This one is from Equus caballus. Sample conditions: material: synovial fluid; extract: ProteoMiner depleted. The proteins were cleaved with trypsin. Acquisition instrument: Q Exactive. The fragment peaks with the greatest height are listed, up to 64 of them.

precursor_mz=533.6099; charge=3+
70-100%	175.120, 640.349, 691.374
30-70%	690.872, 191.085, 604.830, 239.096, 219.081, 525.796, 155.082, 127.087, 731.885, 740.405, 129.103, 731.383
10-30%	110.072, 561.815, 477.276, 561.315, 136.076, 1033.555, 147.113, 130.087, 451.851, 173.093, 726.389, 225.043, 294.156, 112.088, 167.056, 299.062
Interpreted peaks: 175.120 y1 | 740.405 y7 | 525.796 y10^2+ | 561.315 y11^2+ | 604.830 y12^2+ | 640.349 y13^2+ | 690.872 y14^2+ | 726.389 y15^2+ | 219.081 b2 | 1033.555 y10-17 | 155.082 b2-64 | 191.085 a2 | 173.093 int. AT | 112.088 immonium R-17 | 561.815 y11^2+ isotope | 691.374 y14^2+ isotope
Proposed sequence: M[+15.9949]ATASAPGRPGPNSLR
Chance of being right: 99%
Mods: oxidation on M1
Elemental formula: C65H111N23O22S
Error: +5.2 ppm
Intensity explained: 66%
Bond coverage: 8 of 15
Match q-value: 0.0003
From protein: Fibulin-7 (FBLN7, F6WD07)
Species: Equus caballus
Observed mass: 1597.808 Da
Residues whose order the peaks leave open: P7-R9, P10-L15